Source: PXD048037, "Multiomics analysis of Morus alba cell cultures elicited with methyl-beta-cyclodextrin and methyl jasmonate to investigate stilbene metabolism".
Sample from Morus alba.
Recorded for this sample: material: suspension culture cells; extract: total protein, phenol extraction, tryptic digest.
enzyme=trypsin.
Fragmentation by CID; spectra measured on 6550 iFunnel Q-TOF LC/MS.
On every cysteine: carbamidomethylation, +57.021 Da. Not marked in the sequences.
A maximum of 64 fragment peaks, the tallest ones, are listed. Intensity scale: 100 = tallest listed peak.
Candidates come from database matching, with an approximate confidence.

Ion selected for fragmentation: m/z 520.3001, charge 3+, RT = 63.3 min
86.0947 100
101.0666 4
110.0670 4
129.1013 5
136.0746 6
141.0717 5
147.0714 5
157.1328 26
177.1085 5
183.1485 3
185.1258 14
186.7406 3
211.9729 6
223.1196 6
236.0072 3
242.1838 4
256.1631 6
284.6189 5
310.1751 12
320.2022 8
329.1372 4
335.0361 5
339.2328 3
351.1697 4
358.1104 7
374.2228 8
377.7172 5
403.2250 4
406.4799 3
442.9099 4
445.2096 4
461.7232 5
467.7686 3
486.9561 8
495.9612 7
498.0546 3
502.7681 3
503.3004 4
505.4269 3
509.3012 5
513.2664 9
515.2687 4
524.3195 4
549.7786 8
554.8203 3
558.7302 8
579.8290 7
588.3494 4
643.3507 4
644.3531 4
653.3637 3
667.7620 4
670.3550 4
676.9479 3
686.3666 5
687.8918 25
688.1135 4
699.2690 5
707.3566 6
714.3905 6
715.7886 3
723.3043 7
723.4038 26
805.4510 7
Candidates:
* LAAEQLKPLDGLYK 90%
Elemental formula: C72H119N17O21; Precursor error: +1.2 ppm; Explained intensity: 52%; Backbone bonds with an ion: 6 of 13; From protein: Phosphorylated carbohydrates phosphatase (L484_023341, W9S5E8); Protein positions: 102-115; Neutral mass: 1557.878 Da; Order not fixed by the main ion series: E4-Q5, L6-K7, P8-L12, Y13-K14
Fragment annotation: 86.0947 (Imm-L/I), 157.1328 (a2), 723.4038 (y13^2), 687.8918 (y12^2), 185.1258 (b2), 310.1751 (y2), 513.2664 (b5), 805.4510 (y7), 136.0746 (Imm-Y), 256.1631 (b3), 714.3905 (y13-H2O^2), 129.1013 (y1-H2O), 242.1838 (LK internal), 643.3507 (y11-H2O^2), 403.2250 (y7^2)